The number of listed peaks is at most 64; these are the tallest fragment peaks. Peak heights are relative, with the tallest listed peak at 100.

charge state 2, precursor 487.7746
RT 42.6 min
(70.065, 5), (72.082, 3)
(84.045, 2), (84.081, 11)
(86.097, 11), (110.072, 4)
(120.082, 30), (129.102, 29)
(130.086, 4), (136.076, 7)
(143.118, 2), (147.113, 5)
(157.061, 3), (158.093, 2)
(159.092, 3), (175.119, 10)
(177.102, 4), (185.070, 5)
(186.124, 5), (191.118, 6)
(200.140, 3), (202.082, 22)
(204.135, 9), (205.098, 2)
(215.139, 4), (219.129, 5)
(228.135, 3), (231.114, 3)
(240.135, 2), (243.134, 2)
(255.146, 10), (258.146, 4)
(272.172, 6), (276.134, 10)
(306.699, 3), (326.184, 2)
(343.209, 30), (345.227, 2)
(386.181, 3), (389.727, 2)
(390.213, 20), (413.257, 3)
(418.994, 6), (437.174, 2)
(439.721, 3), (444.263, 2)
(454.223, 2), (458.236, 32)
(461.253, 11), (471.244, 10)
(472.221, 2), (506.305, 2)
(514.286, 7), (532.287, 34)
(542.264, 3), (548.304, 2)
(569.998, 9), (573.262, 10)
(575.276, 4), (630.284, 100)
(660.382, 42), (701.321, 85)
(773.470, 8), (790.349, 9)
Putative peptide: SNIKAAWGK
Confidence: secure
Could also be: none
Modified residues: none
Molecular formula: C44H71N13O12
Calculated mass: 973.5345 Da
Precursor error: +0.1 ppm
Explained intensity: 32%
Bond coverage: 8 of 8
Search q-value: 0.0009
Order not shown by the fragments: none
Peaks accounted for:
(70.065, 5) ?, (72.082, 3) ?
(84.045, 2) ?, (84.081, 11) imm K-NH3
(86.097, 11) imm L/I, (110.072, 4) ?
(120.082, 30) ?, (129.102, 29) y1-H2O
(130.086, 4) y1-NH3, (136.076, 7) ?
(143.118, 2) ?, (147.113, 5) y1
(157.061, 3) ?, (158.093, 2) ?
(159.092, 3) imm W, (175.119, 10) ?
(177.102, 4) ?, (185.070, 5) ?
(186.124, 5) y2-H2O, (191.118, 6) ?
(200.140, 3) ?, (202.082, 22) b2
(204.135, 9) y2, (205.098, 2) ?
(215.139, 4) ?, (219.129, 5) ?
(228.135, 3) ?, (231.114, 3) ?
(240.135, 2) ?, (243.134, 2) ?
(255.146, 10) ?, (258.146, 4) ?
(272.172, 6) ?, (276.134, 10) ?
(306.699, 3) ?, (326.184, 2) ?
(343.209, 30) ?, (345.227, 2) ?
(386.181, 3) internal AAWG, (389.727, 2) ?
(390.213, 20) y3, (413.257, 3) ?
(418.994, 6) ?, (437.174, 2) ?
(439.721, 3) ?, (444.263, 2) y8 2+
(454.223, 2) ?, (458.236, 32) ?
(461.253, 11) y4, (471.244, 10) ?
(472.221, 2) ?, (506.305, 2) ?
(514.286, 7) ?, (532.287, 34) y5
(542.264, 3) ?, (548.304, 2) ?
(569.998, 9) ?, (573.262, 10) ?
(575.276, 4) ?, (630.284, 100) ?
(660.382, 42) y6, (701.321, 85) ?
(773.470, 8) y7, (790.349, 9) ?

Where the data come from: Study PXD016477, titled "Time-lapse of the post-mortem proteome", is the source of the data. This sample is of Mus musculus origin. Experimental condition: strain: CBB6F1; material: mandible (dentary); genotype: wild type; treatment: post-mortem at 21 °C; time: 24 h post-mortem. Cleaved with trypsin. MS instrument: Q Exactive.